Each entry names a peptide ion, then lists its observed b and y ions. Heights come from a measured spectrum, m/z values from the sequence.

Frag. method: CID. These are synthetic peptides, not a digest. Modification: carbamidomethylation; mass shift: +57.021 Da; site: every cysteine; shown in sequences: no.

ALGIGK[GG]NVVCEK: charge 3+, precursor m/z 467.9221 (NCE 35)
[185.1284, 7] "b2",[242.1499, 2] "b3",[327.7003, 4] "b6²⁺",[355.2340, 3] "b4",[412.2554, 1] "b5",[434.2560, 7] "b8²⁺",[436.1860, 4] "y3",[495.7555, 1] "y7²⁺",[524.2662, 15] "y8²⁺",[535.2545, 13] "y4",
[580.8082, 2] "y9²⁺",[609.3190, 100] "y10²⁺",[634.3229, 2] "y5",[665.8610, 3] "y11²⁺"

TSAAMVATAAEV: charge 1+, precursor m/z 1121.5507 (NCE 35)
[561.2701, 9] "b6",[632.3073, 10] "b7",[660.3563, 1] "y7",[733.3549, 9] "b8",[791.3968, 2] "y8",[804.3920, 39] "b9",[875.4291, 44] "b10",[933.4710, 4] "y10",[1004.4717, 100] "b11"

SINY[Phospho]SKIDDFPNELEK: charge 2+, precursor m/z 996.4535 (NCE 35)
[315.1663, 2] "b3",[389.2395, 4] "y3",[518.2820, 3] "y4",[558.1960, 12] "b4",[610.2957, 3] "y10²⁺",[632.3250, 3] "y5",[645.2280, 4] "b5",[674.3432, 1] "y11²⁺",[717.8592, 1] "y12²⁺",[729.3777, 46] "y6",
[773.3229, 8] "b6",[802.3375, 4] "b13²⁺",[839.3740, 10] "y13²⁺",[858.8795, 9] "b14²⁺",[876.4462, 100] "y7",[886.4070, 14] "b7",[896.3955, 29] "y14²⁺",[923.4008, 6] "b15²⁺",[952.9375, 3] "y15²⁺",[1001.4340, 3] "b8",
[1106.5000, 37] "y9",[1116.4609, 68] "b9",[1219.5841, 29] "y10",[1263.5293, 31] "b10",[1347.6791, 11] "y11",[1360.5820, 2] "b11",[1434.7111, 18] "y12",[1474.6250, 3] "b12",[1603.6676, 7] "b13",[1677.7407, 1] "y13",
[1716.7517, 7] "b14",[1845.7943, 5] "b15"

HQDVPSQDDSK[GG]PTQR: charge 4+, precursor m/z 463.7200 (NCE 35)
[175.1190, 2] "y1",[240.6137, 8] "b4²⁺",[251.1426, 48] "y4²⁺",[266.1248, 2] "b2",[289.1401, 4] "b5²⁺",[303.1775, 4] "y2",[332.6561, 6] "b6²⁺",[372.2116, 4] "y5²⁺",[381.1517, 20] "b3",[396.6854, 7] "b7²⁺",
[404.2252, 7] "y3",[415.7276, 13] "y6²⁺",[425.8690, 2] "y10³⁺",[451.2006, 16] "b11³⁺",[454.1989, 2] "b8²⁺",[473.2411, 6] "y7²⁺",[480.2201, 58] "b4",[483.5515, 7] "b12³⁺",[491.2427, 2] "y12³⁺",[501.2780, 100] "y4",
[511.7123, 8] "b9²⁺",[517.2341, 1] "b13³⁺",[529.5850, 12] "y13³⁺",[530.7545, 14] "y8²⁺",[555.2283, 12] "b10²⁺",[559.9203, 5] "b14³⁺",[577.2729, 2] "b5",[594.7838, 11] "y9²⁺",[638.2998, 13] "y10²⁺",[664.3049, 1] "b6",
[676.2973, 10] "b11²⁺",[686.8262, 47] "y11²⁺"

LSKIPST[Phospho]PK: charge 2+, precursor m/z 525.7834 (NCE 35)
[201.1234, 2] "b2",[244.1656, 14] "y2",[329.2183, 16] "b3",[425.1796, 27] "y3",[442.3024, 53] "b4",[469.2414, 22] "y8²⁺",[512.2116, 3] "y4",[609.2643, 100] "y5",[722.3484, 31] "y6",[807.4012, 2] "b7",
[850.4434, 9] "y7",[937.4754, 3] "y8"

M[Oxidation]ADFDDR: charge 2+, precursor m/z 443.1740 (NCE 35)
[175.1190, 20] "y1",[219.0798, 42] "b2",[276.6243, 1] "y4²⁺",[290.1459, 100] "y2",[334.1067, 27] "b3",[369.6563, 3] "y6²⁺",[405.1729, 43] "y3",[481.1751, 12] "b4",[552.2413, 54] "y4",[596.2021, 47] "b5",
[667.2682, 93] "y5",[711.2290, 6] "b6",[738.3053, 16] "y6"

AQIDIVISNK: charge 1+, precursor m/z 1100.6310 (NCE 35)
[313.1870, 3] "b3",[348.1878, 12] "y3",[428.2140, 19] "b4",[461.2718, 67] "y4",[541.2980, 36] "b5",[560.3402, 54] "y5",[640.3665, 100] "b6",[673.4243, 66] "y6",[753.4505, 53] "b7",[788.4512, 21] "y7",
[840.4825, 23] "b8",[901.5353, 34] "y8",[954.5255, 7] "b9",[1029.5939, 4] "y9"

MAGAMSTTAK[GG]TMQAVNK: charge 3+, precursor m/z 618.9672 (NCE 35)
[203.0849, 7] "b2",[260.1064, 6] "b3",[261.1557, 8] "y2",[331.1435, 6] "b4",[345.6838, 1] "y6²⁺",[360.2242, 3] "y3",[396.2076, 1] "y7²⁺",[431.2613, 5] "y4",[462.1839, 5] "b5",[517.2766, 8] "y8²⁺",
[532.7468, 4] "b10²⁺",[549.2159, 2] "b6",[552.7952, 5] "y9²⁺",[559.3198, 10] "y5",[583.2706, 4] "b11²⁺",[603.3190, 12] "y10²⁺",[648.7909, 4] "b12²⁺",[650.2637, 1] "b7",[653.8428, 5] "y11²⁺",[690.3604, 8] "y6",
[697.3588, 27] "y12²⁺",[712.8202, 2] "b13²⁺",[748.3387, 3] "b14²⁺",[751.3113, 2] "b8",[762.8791, 32] "y13²⁺",[791.4080, 12] "y7",[797.8729, 12] "b15²⁺",[822.3484, 2] "b9",[826.9084, 100] "y15²⁺",[854.8944, 5] "b16²⁺",
[862.4269, 83] "y16²⁺",[1033.5459, 2] "y8",[1064.4863, 1] "b10",[1104.5830, 1] "y9"

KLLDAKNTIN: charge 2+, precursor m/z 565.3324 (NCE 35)
[242.1863, 11] "b2",[246.1448, 5] "y2",[355.2704, 26] "b3",[392.2398, 3] "b7²⁺",[442.7636, 8] "b8²⁺",[444.7429, 3] "y8²⁺",[461.2354, 5] "y4",[470.2973, 66] "b4",[499.3057, 100] "b9²⁺",[541.3344, 47] "b5",
[589.3304, 8] "y5",[660.3675, 58] "y6",[669.4294, 26] "b6",[775.3945, 34] "y7",[783.4723, 8] "b7",[884.5200, 11] "b8",[888.4785, 76] "y8",[997.6041, 21] "b9",[1001.5626, 45] "y9"

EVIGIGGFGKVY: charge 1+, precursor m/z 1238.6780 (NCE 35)
[409.2445, 1] "y3",[466.2660, 5] "y4",[512.3079, 1] "b5",[569.3293, 1] "b6",[613.3344, 3] "y5",[626.3508, 2] "b7",[670.3559, 6] "y6",[727.3774, 25] "y7",[773.4192, 9] "b8",[830.4407, 6] "b9",
[840.4614, 5] "y8",[897.4828, 23] "y9",[958.5356, 15] "b10",[1010.5670, 19] "y10",[1057.6040, 100] "b11",[1109.6354, 4] "y11"